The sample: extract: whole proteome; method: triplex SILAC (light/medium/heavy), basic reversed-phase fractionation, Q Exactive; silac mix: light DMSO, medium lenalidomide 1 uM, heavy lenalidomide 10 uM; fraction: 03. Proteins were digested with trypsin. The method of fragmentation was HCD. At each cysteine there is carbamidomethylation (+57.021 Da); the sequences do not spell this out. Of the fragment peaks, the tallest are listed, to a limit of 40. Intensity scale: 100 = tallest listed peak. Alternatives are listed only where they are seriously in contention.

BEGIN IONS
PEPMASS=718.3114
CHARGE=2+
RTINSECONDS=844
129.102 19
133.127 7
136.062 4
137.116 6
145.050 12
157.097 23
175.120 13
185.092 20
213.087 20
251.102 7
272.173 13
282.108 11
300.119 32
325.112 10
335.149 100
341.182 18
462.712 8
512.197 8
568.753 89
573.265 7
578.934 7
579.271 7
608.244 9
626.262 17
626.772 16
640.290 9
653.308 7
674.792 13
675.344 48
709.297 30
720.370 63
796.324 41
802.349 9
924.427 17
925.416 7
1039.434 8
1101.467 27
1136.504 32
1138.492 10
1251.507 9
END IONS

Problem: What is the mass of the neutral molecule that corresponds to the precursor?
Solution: The m/z less the proton mass (1.00728), all multiplied by 2, is 1434.608 Da.

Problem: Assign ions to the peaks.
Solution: y1 175.12, y2 335.15, y5 608.24, y6 709.30, y7 796.32, y8 924.43, y8++ 462.71, y9 1039.43, y10 1136.50, y10++ 568.75, y11++ 626.26, y12++ 674.79, b2 185.09, b3 300.12, b5 512.20, b6 640.29, b11 1101.47, b3-H2O 282.11, a2 157.10, internal PD 213.09, internal PDK 341.18

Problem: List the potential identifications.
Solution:
  SPDPDKSTGTDCR [0.99]

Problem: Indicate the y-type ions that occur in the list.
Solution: y1, y2, y5, y6, y7, y8, y9, y10, y11 and y12.

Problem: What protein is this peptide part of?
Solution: Terminal uridylyltransferase 4 (TUT4, Q5TAX3), residues 841 to 853.